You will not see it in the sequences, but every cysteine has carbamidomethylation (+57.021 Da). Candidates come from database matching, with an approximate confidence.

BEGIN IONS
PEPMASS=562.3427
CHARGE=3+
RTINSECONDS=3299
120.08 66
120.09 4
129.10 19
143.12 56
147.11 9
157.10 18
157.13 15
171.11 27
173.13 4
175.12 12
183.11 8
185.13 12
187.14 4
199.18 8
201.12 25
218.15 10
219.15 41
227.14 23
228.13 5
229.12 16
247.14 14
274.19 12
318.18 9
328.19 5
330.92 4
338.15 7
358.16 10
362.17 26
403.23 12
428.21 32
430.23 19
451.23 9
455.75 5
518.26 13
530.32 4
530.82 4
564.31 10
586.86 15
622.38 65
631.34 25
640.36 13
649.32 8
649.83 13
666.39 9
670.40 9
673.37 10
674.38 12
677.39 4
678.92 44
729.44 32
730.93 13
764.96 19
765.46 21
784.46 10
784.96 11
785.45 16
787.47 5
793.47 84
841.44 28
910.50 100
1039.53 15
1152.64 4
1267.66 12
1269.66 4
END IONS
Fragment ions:
| m/z | ion |
|---|---|
| 175.12 | y1 |
| 530.32 | y8 2+ |
| 586.86 | y9 2+ |
| 622.38 | y10 2+ |
| 678.92 | y11 2+ |
| 729.44 | y12 2+ |
| 764.96 | y13 2+ |
| 793.47 | y14 2+ |
| 157.10 | b2 |
| 228.13 | b3 |
| 670.40 | y11-NH3 2+ |
| 784.46 | y14-H2O 2+ |
| 784.96 | y14-NH3 2+ |
| 129.10 | a2 |
| 530.82 | y8 2+ isotope |
| 765.46 | y13 2+ isotope |
Sequences that fit:
1. VGATLALMWLKRGLR (confidence 90%)
Modified residues: none
Mass error: +5.5 ppm
Bond coverage: 8 of 14
Source protein: Glycolipid transfer protein (GLTP, Q9NZD2)
Residues the ladder does not order: M8-L14

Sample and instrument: Sample: Homo sapiens. The protease here was trypsin. Fragmented by HCD.